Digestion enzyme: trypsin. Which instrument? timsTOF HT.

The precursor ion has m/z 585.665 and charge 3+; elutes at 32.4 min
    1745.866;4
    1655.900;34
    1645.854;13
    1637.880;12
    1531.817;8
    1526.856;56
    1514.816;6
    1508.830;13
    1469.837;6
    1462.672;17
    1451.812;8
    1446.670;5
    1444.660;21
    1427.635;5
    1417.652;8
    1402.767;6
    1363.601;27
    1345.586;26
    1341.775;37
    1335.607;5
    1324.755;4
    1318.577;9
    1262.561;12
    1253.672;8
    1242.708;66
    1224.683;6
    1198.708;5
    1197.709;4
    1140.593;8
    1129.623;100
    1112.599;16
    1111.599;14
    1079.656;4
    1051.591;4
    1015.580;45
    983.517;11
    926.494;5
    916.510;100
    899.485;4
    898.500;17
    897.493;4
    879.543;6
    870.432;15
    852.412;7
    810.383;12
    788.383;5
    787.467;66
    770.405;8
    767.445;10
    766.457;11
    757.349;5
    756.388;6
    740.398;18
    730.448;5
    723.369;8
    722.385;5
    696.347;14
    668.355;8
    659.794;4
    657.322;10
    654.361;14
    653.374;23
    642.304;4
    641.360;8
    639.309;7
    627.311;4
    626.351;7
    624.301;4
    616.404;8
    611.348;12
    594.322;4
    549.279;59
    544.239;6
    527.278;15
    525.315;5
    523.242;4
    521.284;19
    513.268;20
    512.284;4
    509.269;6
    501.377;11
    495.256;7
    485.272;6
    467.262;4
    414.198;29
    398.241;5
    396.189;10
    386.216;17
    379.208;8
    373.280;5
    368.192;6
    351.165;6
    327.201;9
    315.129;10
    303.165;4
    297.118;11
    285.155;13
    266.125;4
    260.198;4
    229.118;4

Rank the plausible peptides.
VEGQVINVEGNDKILK, probability 0.99

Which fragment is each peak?
y2+ (260.198) | y3+ (373.280) | y4+ (501.377) | y5+ (616.404) | y6+ (730.448) | y7+ (787.467) | y8+ (916.510) | y9+ (1015.580) | y10+ (1129.623) | y11+ (1242.708) | y12+ (1341.775) | y13+ (1469.837) | y14+ (1526.856) | y15+ (1655.900) | b2+ (229.118) | b4+ (414.198) | b5+ (513.268) | b6+ (626.351) | b7+ (740.398) | y8-H2O+ (898.500) | y8-NH3+ (899.485) | y10-NH3+ (1112.599) | y12-NH3+ (1324.755) | y13-H2O+ (1451.812) | y15-H2O+ (1637.880) | b4-H2O+ (396.189) | b5-H2O+ (495.256) | b7-H2O+ (722.385) | b7-NH3+ (723.369) | a5+ (485.272) | internal GQV (285.155) | internal EGQ-H2O (297.118) | internal EGQ (315.129) | internal VIN (327.201) | internal GQVI (398.241)

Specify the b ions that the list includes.
b2, b4, b5, b6 and b7.

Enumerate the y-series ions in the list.
y2, y3, y4, y5, y6, y7, y8, y9, y10, y11, y12, y13, y14 and y15.

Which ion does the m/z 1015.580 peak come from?
Peak at m/z 1015.580, assigned y9+: the last 9 residues (VEGNDKILK), charge 1+.

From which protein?
T9SS C-terminal target domain-containing protein (D1631_01045, A0A3M7TCE3), residues 311 to 326 (shared; other genes: 1).